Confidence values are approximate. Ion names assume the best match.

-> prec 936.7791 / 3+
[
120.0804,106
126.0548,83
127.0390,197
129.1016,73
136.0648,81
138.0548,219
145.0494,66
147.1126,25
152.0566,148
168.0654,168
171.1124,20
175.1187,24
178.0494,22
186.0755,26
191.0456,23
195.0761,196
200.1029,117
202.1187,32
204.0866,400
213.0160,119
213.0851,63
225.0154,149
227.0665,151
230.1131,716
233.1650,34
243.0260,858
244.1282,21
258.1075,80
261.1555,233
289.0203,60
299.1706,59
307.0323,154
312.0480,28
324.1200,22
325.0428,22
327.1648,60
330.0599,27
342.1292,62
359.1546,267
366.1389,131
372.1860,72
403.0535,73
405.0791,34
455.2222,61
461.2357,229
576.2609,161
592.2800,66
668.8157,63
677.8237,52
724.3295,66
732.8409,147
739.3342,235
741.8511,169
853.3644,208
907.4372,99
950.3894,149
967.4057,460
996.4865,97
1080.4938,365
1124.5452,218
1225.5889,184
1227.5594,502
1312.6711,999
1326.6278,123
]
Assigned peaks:
| m/z | ion |
|---|---|
| 147.11 | y1+ +K |
| 261.16 | y2+ +N |
| 461.24 | y4+ +AE |
| 576.26 | y5+ +D |
| 853.36 | y7+ +NY |
| 967.41 | y8+ +N |
| 1080.49 | y9+ +L |
| 1227.56 | y10+ +F |
| 1326.63 | y11+ +V |
| 1225.59 | y21++ |
| 230.11 | b2+ +TQ |
| 359.15 | b3+ +E |
| 677.82 | b12++ |
| 741.85 | b13++ +Q |
| 129.10 | y1-H2O+ |
| 244.13 | y2-NH3+ |
| 372.19 | y3-H2O+ |
| 950.39 | y8-NH3+ |
| 213.09 | b2-NH3+ |
| 342.13 | b3-NH3+ |
| 668.82 | b12-H2O++ |
| 732.84 | b13-H2O++ |
| 202.12 | a2+ |
| 171.11 | internal VA |
| 200.10 | internal AQ |
| 258.11 | internal QE |
| 299.17 | internal VAQ |
| 327.16 | internal PTQ |
| 455.22 | internal PTQQ |
| 592.28 | internal PTQQH |
| 120.08 | immonium F |
Candidate: TQEPTQQHFSVAQVFLNNYDAENK
Conf.: very high
Calculated monoisotopic mass: 2807.3151 Da
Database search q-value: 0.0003
Protein match: Myeloblastin (PRTN3, P24158)
Position in protein: 92-115
Species: Homo sapiens

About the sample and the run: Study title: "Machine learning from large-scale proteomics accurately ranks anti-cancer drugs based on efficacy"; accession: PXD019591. Species sampled: Homo sapiens. The digesting enzyme was trypsin. The instrument in this experiment was Q Exactive Plus.